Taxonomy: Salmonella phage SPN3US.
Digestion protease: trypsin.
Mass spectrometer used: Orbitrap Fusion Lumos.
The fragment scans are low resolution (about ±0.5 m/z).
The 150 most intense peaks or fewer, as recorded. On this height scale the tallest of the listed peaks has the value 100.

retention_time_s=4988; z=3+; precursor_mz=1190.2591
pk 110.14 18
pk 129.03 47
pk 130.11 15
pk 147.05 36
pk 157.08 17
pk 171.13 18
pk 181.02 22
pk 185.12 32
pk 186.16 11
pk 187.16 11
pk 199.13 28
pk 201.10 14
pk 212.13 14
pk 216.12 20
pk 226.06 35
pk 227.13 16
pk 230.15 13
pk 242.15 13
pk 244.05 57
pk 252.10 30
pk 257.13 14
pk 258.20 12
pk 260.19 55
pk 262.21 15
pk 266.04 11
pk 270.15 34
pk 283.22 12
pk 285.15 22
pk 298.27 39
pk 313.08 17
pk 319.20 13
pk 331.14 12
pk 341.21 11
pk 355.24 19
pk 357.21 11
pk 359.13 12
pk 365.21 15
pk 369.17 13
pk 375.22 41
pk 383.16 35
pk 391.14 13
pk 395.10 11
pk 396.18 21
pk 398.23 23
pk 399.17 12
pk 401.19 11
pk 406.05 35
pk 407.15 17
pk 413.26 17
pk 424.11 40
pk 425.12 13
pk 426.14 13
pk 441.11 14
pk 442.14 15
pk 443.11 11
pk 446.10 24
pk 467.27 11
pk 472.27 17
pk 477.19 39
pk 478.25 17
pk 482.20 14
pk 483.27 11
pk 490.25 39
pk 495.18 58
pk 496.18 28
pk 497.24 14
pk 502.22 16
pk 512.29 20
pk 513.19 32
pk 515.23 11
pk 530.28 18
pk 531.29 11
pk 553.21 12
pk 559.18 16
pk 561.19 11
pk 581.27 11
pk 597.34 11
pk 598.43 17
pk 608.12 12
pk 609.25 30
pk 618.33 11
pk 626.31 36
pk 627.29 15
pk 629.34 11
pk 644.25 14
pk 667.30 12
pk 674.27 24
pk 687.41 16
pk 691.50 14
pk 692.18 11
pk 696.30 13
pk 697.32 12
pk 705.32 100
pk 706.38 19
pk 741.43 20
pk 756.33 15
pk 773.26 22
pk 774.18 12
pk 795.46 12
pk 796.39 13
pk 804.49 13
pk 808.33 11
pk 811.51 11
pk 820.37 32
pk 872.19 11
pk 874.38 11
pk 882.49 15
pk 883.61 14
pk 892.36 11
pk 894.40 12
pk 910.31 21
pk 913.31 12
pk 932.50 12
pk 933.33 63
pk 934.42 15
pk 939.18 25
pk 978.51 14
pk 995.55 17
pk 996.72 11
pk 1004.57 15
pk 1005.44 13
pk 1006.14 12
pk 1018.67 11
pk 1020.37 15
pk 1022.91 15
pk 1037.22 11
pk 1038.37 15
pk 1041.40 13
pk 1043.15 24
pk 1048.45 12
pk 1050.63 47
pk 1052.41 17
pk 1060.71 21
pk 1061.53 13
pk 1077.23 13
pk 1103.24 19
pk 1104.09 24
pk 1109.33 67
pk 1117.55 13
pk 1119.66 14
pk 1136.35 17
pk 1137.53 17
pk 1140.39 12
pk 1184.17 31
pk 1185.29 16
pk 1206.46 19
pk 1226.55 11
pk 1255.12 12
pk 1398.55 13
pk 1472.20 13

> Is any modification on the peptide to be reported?
Yes, the peptide bears carbamidomethylation on C11.

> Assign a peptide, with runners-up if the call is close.
ENPTALFHQVC(+57.02)GDRPATLLLESADIDSKDDLK (confident)

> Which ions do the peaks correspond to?
705.32 (y6), 1109.33 (y30+++), 933.33 (y8), 495.18 (b5-H2O), 244.05 (b2), 260.19 (y2), 129.03 (y1-H2O), 1050.63 (y19++), 375.22 (y3), 424.11 (b4-H2O), 490.25 (y4), 626.31 (b6), 147.05 (y1), 226.06 (b2-H2O), 513.19 (b5), 820.37 (y7), 1184.17 (prec-H2O+++), 609.25 (b6-NH3), 773.26 (b7), 910.31 (b8), 706.38 (y6 isotope), 1206.46 (y11), 110.14 (H immonium), 1137.53 (b10), 313.08 (a3), 442.14 (b4), 627.29 (b6 isotope), 1004.57 (b18++), 934.42 (y8 isotope), 756.33 (b7-NH3), 1472.20 (y26++), 242.15 (y2-H2O), 1117.55 (b20++), 774.18 (b7 isotope), 1048.45 (y9), 618.33 (y5), 892.36 (b8-H2O), 357.21 (y3-H2O), 341.21 (b3)

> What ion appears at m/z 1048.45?
m/z 1048.45 is y9: the last 9 residues (DIDSKDDLK), charge 1+.